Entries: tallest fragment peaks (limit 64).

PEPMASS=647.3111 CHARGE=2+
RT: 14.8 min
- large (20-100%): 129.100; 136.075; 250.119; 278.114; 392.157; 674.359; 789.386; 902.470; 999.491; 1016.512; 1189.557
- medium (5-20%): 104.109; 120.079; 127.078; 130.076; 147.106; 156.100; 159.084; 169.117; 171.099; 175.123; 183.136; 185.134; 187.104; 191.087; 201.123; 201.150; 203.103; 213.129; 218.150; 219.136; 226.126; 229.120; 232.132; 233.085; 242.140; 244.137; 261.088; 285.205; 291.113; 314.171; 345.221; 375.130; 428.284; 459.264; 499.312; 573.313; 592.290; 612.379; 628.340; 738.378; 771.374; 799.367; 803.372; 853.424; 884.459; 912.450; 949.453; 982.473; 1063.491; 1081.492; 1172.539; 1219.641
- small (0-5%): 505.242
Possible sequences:
* NYNIDTNNVGR[Methyl] [low]
Ion assignments: 789.386: y7, 1016.512: y9, 250.119: a2, 674.359: y6, 902.470: y8, 278.114: b2, 136.075: imm. Y, 392.157: b3, 999.491: y9-NH3, 201.123: internal ID-CO, 771.374: y7-H2O, 573.313: y5, 261.088: b2-NH3, 229.120: internal ID, 884.459: y8-H2O, 375.130: b3-NH3, 459.264: y4, 345.221: y3, 505.242: b4

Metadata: Protease for the digest: trypsin.